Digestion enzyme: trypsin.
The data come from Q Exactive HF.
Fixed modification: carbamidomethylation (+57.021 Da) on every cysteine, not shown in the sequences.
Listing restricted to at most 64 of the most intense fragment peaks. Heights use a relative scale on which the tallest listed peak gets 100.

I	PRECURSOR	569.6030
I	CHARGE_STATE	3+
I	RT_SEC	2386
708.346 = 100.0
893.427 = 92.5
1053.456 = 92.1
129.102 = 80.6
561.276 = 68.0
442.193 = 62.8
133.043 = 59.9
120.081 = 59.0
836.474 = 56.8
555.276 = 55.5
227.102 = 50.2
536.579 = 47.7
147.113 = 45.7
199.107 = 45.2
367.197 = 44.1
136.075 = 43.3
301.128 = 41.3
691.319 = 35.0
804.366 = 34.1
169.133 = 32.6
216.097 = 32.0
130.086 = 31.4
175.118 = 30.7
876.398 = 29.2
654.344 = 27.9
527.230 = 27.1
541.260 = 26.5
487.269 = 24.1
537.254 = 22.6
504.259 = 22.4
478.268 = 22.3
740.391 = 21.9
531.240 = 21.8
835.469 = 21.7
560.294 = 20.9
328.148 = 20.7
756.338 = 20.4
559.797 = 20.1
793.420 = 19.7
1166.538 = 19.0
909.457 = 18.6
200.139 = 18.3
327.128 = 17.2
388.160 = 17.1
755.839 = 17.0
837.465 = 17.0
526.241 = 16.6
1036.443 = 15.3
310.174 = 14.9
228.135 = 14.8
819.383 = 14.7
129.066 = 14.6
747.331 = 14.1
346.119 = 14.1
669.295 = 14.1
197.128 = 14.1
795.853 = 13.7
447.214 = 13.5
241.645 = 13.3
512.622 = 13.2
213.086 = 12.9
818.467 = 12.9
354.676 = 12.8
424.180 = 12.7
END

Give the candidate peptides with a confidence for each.
1. VPETNICGQFGHGYK	99%

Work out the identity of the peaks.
[(147.113, "y1"), (310.174, "y2"), (367.197, "y3"), (504.259, "y4"), (561.276, "y5"), (708.346, "y6"), (354.676, "y6^2"), (893.427, "y8"), (447.214, "y8^2"), (1053.456, "y9"), (527.230, "y9^2"), (1166.538, "y10"), (691.319, "y12^2"), (755.839, "y13^2"), (804.366, "y14^2"), (536.579, "y14^3"), (197.128, "b2"), (541.260, "b5"), (654.344, "b6"), (129.102, "y1-H2O"), (130.086, "y1-NH3"), (819.383, "y7-NH3"), (876.398, "y8-NH3"), (747.331, "y13-NH3^2"), (795.853, "y14-NH3^2"), (169.133, "a2"), (199.107, "internal PE-CO"), (200.139, "internal NI-CO"), (216.097, "internal TN"), (227.102, "internal PE"), (228.135, "internal NI"), (328.148, "internal PET"), (346.119, "internal CGQ"), (442.193, "internal PETN"), (555.276, "internal PETNI"), (120.081, "imm. F"), (133.043, "imm. C(cam)"), (136.075, "imm. Y"), (756.338, "y13^2 M+1")]